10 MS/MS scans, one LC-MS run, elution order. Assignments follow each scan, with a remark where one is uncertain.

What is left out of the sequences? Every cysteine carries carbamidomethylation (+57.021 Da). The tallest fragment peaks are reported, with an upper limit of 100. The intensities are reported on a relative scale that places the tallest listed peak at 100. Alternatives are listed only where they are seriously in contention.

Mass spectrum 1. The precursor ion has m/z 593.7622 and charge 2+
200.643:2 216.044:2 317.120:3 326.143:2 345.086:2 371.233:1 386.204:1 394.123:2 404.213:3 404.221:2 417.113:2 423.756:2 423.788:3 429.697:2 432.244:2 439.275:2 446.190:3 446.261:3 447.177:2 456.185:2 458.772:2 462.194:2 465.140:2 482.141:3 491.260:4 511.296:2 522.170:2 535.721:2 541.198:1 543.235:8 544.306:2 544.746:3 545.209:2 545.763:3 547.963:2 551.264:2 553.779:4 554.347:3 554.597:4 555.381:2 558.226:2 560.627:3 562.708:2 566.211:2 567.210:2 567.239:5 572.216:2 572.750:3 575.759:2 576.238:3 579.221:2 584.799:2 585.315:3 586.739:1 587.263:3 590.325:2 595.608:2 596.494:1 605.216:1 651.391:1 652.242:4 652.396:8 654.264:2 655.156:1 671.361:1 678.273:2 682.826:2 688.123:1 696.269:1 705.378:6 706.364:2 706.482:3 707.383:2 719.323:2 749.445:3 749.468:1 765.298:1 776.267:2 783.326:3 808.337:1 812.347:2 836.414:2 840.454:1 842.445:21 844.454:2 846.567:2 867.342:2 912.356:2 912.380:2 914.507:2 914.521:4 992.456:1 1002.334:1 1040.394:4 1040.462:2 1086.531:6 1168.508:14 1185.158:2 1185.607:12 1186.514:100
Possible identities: {"TY(+79.97)HLTSAGEK": "high, 90%"}
Formula: C48H76N13O20P
Calculated mass: 1185.5067 Da
Bonds covered: 7 of 9
Protein match: U11/U12 small nuclear ribonucleoprotein 25 kDa protein (SNRNP25, Q9BV90)
Residues whose order the peaks leave open: L4-T5, A7-G8
Peak labels: y4 at 404.213; y7 at 705.378; y8 at 842.445; y9 2+ at 543.235; b2 at 345.086; b3 at 482.141; b5 at 696.269; b8 2+ at 456.185; b9 at 1040.394; y4-H2O at 386.204; b5-H2O at 678.273; b6-H2O at 765.298; b8-H2O 2+ at 447.177; parent at 1186.514

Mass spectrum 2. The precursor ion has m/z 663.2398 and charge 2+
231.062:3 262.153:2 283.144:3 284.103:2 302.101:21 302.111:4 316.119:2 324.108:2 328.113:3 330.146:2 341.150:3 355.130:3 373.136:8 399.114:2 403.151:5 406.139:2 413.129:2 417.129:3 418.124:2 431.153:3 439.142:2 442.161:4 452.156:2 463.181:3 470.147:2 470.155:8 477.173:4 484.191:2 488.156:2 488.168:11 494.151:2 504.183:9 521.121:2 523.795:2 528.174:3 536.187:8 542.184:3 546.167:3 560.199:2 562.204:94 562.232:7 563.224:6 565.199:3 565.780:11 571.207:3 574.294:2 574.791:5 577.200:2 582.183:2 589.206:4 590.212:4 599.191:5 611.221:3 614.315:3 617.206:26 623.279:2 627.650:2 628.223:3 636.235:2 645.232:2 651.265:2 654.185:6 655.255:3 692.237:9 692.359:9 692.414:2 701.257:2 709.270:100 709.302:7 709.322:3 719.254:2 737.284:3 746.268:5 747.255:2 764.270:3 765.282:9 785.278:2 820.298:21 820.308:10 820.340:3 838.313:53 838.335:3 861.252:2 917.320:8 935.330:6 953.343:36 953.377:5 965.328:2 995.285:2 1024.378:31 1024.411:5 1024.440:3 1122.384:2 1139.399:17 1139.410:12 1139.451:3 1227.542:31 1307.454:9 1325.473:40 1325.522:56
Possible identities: {"ADDADEFGY(+79.97)SR": "very high, 99%"}
Formula: C52H73N14O25P
Calculated mass: 1324.4609 Da
Bonds covered: 7 of 10
Protein match: Staphylococcal nuclease domain-containing protein 1 (SND1, Q7KZF4)
Residues whose order the peaks leave open: A1-D2, G8-Y9, S10-R11
Peak labels: y2 at 262.153; y4 at 562.204; y5 at 709.270; y6 at 838.313; y7 at 953.343; y7 2+ at 477.173; y8 at 1024.378; y9 at 1139.399; b3 at 302.101; b4 at 373.136; b5 at 488.168; b6 at 617.206; b7 at 764.270; y3-NH3 at 488.156; y5-NH3 at 692.237; y6-H2O at 820.298; y7-H2O at 935.330; y8-NH3 2+ at 504.183; y9-NH3 at 1122.384; b4-H2O at 355.130; b5-H2O at 470.155; b6-H2O at 599.191; b7-H2O at 746.268; parent at 1325.473; int DD at 231.062; int DDAD at 417.129; int ADEF at 463.181

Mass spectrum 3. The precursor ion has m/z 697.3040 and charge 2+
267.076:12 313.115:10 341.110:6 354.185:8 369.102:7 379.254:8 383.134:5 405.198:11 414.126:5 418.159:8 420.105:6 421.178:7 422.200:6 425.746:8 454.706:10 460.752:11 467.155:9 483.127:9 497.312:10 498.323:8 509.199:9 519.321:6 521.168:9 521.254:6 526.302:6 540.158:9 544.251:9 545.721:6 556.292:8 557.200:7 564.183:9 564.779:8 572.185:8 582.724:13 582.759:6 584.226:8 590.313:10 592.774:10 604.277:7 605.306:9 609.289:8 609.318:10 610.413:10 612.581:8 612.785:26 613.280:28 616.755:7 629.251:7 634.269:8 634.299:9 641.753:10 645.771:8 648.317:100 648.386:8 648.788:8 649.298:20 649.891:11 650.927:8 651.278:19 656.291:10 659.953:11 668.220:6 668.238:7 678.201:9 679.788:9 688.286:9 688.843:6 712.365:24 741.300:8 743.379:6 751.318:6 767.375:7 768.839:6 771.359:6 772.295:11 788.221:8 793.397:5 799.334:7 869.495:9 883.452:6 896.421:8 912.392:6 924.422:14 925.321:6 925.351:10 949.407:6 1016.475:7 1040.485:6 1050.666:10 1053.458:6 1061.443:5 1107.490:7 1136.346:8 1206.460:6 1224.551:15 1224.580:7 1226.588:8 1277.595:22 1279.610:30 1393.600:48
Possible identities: {"VS(+79.97)SDNVADLHEK": "low, 55%", "VSS(+79.97)DNVADLHEK": "very low, 35%"}
Protein match: Proteasome subunit beta type-5 (PSMB5, P28074)
Peak labels (first sequence): y4 at 526.302; y6 at 712.365; y9 at 1040.485; b2 at 267.076; parent-H3PO4 2+ at 648.317; parent-H2O 2+ at 688.286; parent at 1393.600

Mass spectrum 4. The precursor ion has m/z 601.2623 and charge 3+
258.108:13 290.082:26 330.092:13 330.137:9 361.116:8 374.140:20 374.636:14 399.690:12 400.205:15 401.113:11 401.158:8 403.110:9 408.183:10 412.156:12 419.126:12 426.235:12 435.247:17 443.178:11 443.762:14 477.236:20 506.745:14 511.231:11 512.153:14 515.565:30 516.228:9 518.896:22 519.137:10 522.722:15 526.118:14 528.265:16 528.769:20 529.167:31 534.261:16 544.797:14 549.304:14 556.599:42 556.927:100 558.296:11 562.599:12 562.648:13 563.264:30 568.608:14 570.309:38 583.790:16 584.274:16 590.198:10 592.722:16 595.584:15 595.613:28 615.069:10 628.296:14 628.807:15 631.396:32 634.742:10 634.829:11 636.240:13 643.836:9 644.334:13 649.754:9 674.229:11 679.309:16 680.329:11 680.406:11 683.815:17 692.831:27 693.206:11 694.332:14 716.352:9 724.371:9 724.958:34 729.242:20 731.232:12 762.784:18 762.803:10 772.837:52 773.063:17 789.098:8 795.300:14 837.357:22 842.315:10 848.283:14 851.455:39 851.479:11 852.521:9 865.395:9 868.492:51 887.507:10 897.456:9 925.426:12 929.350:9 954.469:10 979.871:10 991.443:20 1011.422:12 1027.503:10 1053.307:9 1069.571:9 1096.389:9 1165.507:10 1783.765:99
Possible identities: {"QECEAEASS(+79.97)VKNELK": "moderate, 75%", "QECEAEAS(+79.97)SVKNELK": "very low, 20%"}
Protein match: Chromodomain-helicase-DNA-binding protein 7 (CHD7, Q9P2D1)
Peak labels (first sequence): y7 at 897.456; y9 2+ at 528.265; y11 2+ at 628.296; y12 2+ at 692.831; y13 2+ at 772.837; y14 2+ at 837.357; b2 at 258.108; y8-H3PO4 2+ at 443.762; y10-NH3 2+ at 584.274; y12-H3PO4 2+ at 643.836; y12-H2O 2+ at 683.815; b3-NH3 at 401.113; b4-H2O at 529.167; b6-H2O at 729.242; b13-H2O 2+ at 762.784; parent-H3PO4 3+ at 568.608; parent-NH3 3+ at 595.584; y9 2+ iso1 at 528.769; y12-H3PO4 2+ iso1 at 644.334

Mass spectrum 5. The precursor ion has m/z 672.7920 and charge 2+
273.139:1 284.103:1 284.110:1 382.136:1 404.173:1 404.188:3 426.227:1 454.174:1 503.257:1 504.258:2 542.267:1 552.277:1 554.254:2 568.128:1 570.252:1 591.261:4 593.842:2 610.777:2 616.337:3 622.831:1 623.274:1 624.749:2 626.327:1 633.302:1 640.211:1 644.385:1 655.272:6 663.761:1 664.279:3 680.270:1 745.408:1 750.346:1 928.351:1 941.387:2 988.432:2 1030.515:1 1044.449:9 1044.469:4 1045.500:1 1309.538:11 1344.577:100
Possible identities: {"YHGY(+79.97)QLVDGGR": "very high, 99%"}
Formula: C56H82N17O20P
Calculated mass: 1343.5660 Da
Bonds covered: 5 of 10
Protein match: Transcriptional adapter 2-beta (TADA2B, Q86TJ2)
Residues whose order the peaks leave open: G3-Q5, D8-R11
Peak labels: y4 at 404.188; y5 at 503.257; y6 at 616.337; y9 at 1044.449; y10 2+ at 591.261; b7 at 941.387; parent-NH3 2+ at 664.279; parent at 1344.577

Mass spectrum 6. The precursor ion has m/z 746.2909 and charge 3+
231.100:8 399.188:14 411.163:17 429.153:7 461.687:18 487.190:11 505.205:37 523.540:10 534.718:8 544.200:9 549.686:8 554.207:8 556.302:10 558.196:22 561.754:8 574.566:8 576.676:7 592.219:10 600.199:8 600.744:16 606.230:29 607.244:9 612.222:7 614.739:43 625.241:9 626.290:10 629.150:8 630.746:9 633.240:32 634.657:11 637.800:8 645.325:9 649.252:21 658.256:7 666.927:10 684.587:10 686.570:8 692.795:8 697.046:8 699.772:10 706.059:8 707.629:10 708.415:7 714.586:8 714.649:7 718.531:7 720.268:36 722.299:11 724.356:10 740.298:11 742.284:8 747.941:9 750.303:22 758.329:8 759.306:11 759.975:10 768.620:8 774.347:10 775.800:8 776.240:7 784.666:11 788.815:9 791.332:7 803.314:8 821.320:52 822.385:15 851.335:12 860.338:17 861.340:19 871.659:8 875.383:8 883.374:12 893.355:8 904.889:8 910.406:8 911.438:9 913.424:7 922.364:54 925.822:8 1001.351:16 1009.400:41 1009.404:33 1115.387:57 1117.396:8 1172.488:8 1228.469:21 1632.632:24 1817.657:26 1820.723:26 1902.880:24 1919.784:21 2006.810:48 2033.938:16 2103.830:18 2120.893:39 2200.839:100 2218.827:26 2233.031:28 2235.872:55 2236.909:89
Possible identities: {"DSTSQHDDDNISTTSGFS(+79.97)SR": "low, 50%", "DSTSQHDDDNISTTSGFSS(+79.97)R": "very low, 35%"}
Protein match: Nuclear pore complex protein Nup153 (NUP153, P49790)
Peak labels (first sequence): y3 at 429.153; y5 at 633.240; y6 at 720.268; y7 at 821.320; y7 2+ at 411.163; y8 at 922.364; y8 2+ at 461.687; y9 at 1009.400; y9 2+ at 505.205; b9 at 1001.351; b10 at 1115.387; b10 2+ at 558.196; b11 at 1228.469; b11 2+ at 614.739; b12 2+ at 658.256; b14 2+ at 759.306; y7-H2O at 803.314; y15-NH3 2+ at 851.335; y19-H2O at 2103.830; b10-NH3 2+ at 549.686; b11-NH3 2+ at 606.230; b12-H2O 2+ at 649.252; b13-H2O 2+ at 699.772; b14-H2O 2+ at 750.303; parent-H2O 3+ at 740.298

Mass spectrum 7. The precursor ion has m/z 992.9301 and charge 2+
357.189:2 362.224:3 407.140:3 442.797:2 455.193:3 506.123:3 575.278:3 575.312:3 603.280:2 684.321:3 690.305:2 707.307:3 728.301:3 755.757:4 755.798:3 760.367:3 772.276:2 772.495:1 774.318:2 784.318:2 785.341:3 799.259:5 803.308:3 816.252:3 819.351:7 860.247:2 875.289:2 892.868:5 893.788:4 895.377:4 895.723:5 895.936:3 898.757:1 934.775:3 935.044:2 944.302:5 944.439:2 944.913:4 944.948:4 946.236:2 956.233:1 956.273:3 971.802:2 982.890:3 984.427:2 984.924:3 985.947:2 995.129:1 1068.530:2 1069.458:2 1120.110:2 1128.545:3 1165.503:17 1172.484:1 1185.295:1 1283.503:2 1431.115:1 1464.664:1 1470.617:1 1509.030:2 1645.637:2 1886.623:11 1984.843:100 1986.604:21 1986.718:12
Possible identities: {"TVNSGGSSEPS(+79.97)PTEVDVSR": "moderate, 70%", "TVNSGGSSEPSPT(+79.97)EVDVSR": "very low, 10%", "TVNSGGSSEPSPTEVDVS(+79.97)R": "very low, 10%"}
Protein match: F-box only protein 38 (FBXO38, Q6PIJ6)
Peak labels (first sequence): y5 at 575.312; y9 at 1069.458; y17 2+ at 892.868; b7 at 603.280; b8 at 690.305; b9 at 819.351; y10-H3PO4 at 1068.530; a7 at 575.278; parent-NH3 2+ at 984.427; parent at 1984.843; parent-NH3 2+ iso1 at 984.924

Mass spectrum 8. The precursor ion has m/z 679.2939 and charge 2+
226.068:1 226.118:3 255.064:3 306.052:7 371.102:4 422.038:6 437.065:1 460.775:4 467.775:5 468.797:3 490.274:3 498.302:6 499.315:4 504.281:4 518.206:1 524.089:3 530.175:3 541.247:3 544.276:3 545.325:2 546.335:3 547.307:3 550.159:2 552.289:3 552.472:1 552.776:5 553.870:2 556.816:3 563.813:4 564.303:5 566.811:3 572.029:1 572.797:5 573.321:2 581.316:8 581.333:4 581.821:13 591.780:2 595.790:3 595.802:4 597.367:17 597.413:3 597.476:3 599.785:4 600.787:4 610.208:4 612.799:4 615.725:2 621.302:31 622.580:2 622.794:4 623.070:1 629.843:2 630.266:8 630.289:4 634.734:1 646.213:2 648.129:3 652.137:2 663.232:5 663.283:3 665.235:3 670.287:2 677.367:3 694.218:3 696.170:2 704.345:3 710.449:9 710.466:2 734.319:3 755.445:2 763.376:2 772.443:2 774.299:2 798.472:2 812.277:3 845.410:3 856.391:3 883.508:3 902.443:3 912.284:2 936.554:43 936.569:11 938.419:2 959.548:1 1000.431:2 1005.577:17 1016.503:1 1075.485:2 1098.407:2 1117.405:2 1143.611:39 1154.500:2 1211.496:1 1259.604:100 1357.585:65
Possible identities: {"S(+79.97)SS(+79.97)PELVTHLK": "moderate, 75%", "S(+79.97)S(+79.97)SPELVTHLK": "very low, 15%", "SS(+79.97)S(+79.97)PELVTHLK": "very low, 5%"}
Protein match: Rho GTPase-activating protein 1 (ARHGAP1, Q07960)
Peak labels (first sequence): y4 at 498.302; y5 at 597.367; y6 at 710.449; y8 at 936.554; y9 2+ at 552.289; y10 2+ at 595.790; b3 at 422.038; b5 at 648.129; b9 at 1098.407; b10 at 1211.496; y9-H3PO4 at 1005.577; b5-H3PO4 at 550.159; b6-H3PO4 at 663.232; b9-H3PO4 at 1000.431; parent-H2O 2+ at 670.287; parent at 1357.585

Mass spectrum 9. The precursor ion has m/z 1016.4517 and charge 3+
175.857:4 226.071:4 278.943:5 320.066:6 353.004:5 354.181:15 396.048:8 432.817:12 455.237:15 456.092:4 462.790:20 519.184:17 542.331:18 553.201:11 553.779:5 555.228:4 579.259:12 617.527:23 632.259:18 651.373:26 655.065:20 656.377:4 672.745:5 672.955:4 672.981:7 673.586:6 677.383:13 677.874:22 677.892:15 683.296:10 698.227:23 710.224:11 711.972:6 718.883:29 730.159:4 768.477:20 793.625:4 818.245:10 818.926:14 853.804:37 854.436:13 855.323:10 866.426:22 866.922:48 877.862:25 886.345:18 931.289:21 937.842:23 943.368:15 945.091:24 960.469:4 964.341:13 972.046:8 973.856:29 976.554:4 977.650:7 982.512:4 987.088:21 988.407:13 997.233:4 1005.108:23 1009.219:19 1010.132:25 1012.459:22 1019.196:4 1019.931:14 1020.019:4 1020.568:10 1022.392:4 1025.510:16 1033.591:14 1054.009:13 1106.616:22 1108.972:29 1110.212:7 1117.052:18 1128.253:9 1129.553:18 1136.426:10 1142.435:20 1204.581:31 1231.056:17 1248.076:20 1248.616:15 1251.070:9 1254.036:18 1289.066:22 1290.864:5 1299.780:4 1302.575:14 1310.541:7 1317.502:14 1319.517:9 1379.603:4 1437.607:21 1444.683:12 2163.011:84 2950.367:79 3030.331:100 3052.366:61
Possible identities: {"T(+79.97)NSGISSASGGSTEPTT(+79.97)PDSERPAQALLR": "very low, 30%", "T(+79.97)NSGISSASGGSTEPT(+79.97)TPDSERPAQALLR": "very low, 10%", "T(+79.97)NSGISSASGGSTEPTTPDS(+79.97)ERPAQALLR": "very low, 5%", "TNS(+79.97)GISSASGGSTEPTT(+79.97)PDSERPAQALLR": "very low, 5%", "something unlisted": "low, 50%"}
Peak labels (first sequence): y7 at 768.477; y8 2+ at 462.790; y15 2+ at 866.426; y20 at 2163.011; y24 2+ at 1248.076; b5 at 553.201

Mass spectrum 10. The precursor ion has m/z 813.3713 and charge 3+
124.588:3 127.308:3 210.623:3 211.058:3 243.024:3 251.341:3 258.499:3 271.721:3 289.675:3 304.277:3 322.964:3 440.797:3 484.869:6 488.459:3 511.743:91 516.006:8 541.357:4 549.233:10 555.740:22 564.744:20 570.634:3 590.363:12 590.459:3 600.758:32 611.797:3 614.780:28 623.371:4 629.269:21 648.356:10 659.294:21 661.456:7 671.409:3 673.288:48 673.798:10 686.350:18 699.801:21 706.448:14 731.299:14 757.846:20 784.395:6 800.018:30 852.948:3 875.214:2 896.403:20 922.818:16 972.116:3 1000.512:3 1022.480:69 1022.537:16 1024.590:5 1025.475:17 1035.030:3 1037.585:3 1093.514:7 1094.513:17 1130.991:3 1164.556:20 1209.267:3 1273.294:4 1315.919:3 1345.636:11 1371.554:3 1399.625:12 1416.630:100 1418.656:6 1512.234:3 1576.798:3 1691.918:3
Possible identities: {"ATRDELPY(+79.97)TFAAPESYEELR": "low, 60%", "something unlisted": "low, 40%"}
Peak labels: y8 at 1022.480; y8 2+ at 511.743; y9 at 1093.514; y10 at 1164.556; b6 at 686.350; b11 2+ at 673.288; b12 at 1416.630; b9-NH3 2+ at 555.740; b10-NH3 2+ at 629.269; b12-H2O 2+ at 699.801

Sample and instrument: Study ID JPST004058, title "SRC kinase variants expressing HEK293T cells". The origin of the sample is Homo sapiens. HEK293T cells expressing GFP-fused SRC kinase domain variants were compared with GFP-only control cells. Phosphopeptides were enriched and analysed by phosphoproteomics to study the effects of the variants. Sample conditions: strain: HEK293T; material: cell lysate; extract: TiO2 phosphopeptide enrichment. Proteins were subjected to digestion with trypsin.